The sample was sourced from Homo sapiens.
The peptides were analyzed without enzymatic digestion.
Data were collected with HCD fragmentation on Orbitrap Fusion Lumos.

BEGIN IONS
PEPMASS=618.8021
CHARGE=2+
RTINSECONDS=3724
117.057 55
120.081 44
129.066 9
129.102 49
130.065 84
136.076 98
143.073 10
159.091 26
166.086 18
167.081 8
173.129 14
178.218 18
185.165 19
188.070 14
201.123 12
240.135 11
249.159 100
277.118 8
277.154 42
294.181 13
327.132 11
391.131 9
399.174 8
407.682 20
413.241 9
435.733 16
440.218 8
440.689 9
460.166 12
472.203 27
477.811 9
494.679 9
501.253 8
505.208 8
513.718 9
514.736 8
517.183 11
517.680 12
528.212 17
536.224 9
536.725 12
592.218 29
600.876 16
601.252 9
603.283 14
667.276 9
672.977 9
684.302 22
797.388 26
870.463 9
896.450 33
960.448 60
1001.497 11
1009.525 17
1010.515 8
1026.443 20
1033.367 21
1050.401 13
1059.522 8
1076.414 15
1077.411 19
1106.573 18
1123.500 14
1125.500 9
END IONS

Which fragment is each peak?
| m/z | ion |
|---|---|
| 166.086 | y1 |
| 294.181 | y2 |
| 684.302 | y5 |
| 797.388 | y6 |
| 960.448 | y7 |
| 277.154 | b2 |
| 440.218 | b3 |
| 667.276 | y5-NH3 |
| 896.450 | y7-CH4SO |
| 249.159 | a2 |
| 391.131 | internal DM(ox)Q |
| 120.081 | Imm-F |
| 136.076 | Imm-Y |

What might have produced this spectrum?
IYYIDM(ox)QKF (99%)

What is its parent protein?
BTB/POZ domain-containing protein KCTD3 (KCTD3, Q9Y597), residues 337 to 345.

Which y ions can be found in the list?
y1, y2, y5, y6 and y7.